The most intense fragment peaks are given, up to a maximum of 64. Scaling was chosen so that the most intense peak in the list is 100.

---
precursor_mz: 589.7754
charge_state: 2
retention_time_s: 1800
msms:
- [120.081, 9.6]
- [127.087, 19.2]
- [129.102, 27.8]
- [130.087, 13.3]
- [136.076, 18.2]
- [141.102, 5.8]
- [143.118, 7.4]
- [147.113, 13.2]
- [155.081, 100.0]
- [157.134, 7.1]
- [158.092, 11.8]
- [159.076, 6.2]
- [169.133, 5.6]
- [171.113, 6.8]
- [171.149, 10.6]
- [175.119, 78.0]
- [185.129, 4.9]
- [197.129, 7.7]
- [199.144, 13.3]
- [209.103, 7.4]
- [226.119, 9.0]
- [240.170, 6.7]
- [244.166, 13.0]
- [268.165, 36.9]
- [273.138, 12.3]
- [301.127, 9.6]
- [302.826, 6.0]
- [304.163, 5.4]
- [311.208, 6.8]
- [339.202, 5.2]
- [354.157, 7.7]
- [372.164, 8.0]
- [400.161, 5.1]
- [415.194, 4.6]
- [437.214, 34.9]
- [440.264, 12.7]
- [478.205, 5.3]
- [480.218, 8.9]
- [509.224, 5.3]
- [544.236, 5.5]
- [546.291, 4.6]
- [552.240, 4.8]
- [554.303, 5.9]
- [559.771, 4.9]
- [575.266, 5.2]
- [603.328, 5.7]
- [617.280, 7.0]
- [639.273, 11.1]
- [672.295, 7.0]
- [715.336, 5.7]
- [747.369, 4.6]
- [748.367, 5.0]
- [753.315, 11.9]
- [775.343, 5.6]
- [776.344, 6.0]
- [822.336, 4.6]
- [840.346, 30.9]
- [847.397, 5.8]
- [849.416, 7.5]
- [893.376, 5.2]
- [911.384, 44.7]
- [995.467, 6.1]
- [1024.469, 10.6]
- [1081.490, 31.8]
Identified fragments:
120.081,immonium F
127.087,a2+
143.118,int. GL-CO
155.081,b2+
157.134,int. LA-CO
158.092,y1-NH3+
159.076,int. AS
171.113,int. GL
175.119,y1+
185.129,int. LA
240.170,a3+
268.165,b3+
311.208,a4+
339.202,b4+
437.214,y3+
552.240,y4+
639.273,y5+
753.315,y6+
822.336,y7-H2O+
840.346,y7+
893.376,y8-H2O+
911.384,y8+
1024.469,y9+
1081.490,y10+
Peptide matches:
#1 PGLASNSDFDR (confident)
PTMs: none
Molecular formula: C49H75N15O19
Calculated mass: 1177.5364 Da
Mass error: -0.1 ppm
Share of listed intensity explained: 60%
Bonds covered: 9 of 10
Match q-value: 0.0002
Organism: Proteus mirabilis
Precursor neutral mass: 1177.536 Da
Order not shown by the fragments: F9-D10

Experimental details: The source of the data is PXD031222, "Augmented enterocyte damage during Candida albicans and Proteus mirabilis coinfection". Species listed for the study: Candida albicans and Proteus mirabilis HI4320. Experimental condition: strain: HI4320; medium: KBM cell culture medium; treatment: none (unconditioned medium); time: 5 h. The digestion used trypsin. Instrument used: Q Exactive HF.